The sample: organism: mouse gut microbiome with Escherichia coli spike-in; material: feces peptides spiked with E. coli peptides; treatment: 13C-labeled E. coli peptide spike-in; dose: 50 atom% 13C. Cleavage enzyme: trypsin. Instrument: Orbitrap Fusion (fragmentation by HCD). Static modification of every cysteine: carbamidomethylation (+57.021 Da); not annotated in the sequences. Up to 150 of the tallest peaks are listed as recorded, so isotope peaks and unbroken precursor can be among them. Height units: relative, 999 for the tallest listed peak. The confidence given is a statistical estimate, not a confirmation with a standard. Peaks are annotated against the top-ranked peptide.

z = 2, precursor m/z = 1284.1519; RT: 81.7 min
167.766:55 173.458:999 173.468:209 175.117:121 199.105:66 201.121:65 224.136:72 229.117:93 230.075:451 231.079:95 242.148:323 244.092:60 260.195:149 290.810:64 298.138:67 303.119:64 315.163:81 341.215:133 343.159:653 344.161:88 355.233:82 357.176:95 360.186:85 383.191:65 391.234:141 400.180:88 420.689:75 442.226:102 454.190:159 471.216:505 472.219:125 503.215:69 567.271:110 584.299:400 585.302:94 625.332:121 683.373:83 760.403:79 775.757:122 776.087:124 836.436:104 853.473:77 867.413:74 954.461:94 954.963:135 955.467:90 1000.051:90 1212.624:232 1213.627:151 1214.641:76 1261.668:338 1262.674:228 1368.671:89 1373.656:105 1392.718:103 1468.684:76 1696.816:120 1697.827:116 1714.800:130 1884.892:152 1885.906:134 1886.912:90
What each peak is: 260.195 -> y2 +LK | 391.234 -> y3 +M | 625.332 -> y5 +AY | 1212.624 -> y10 | 1714.800 -> y14 | 1884.892 -> y16 +GI | 230.075 -> b2 +ND | 343.159 -> b3 +I | 471.216 -> b4 +Q | 584.299 -> b5 +I | 683.373 -> b6 +V | 853.473 -> b8 +GI | 454.190 -> b4-17 | 567.271 -> b5-17 | 836.436 -> b8-17 | 315.163 -> a3 | 201.121 -> DI-28 internal | 229.117 -> DI internal | 242.148 -> IQ internal | 341.215 -> QIV internal | 355.233 -> IQI internal | 357.176 -> DIQ internal | 400.180 -> GIND internal | 231.079 -> b2 M+1 | 344.161 -> b3 M+1 | 472.219 -> b4 M+1 | 585.302 -> b5 M+1 | 1213.627 -> y10 M+1 | 1885.906 -> y16 M+1 | 1886.912 -> y16 M+2
Candidate sequences:
1. NDIQIVGINDLCPVDYLAYMLK, 0.90
Precursor mass error: +3.2 ppm | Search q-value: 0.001 | Neutral mass: 2566.289 Da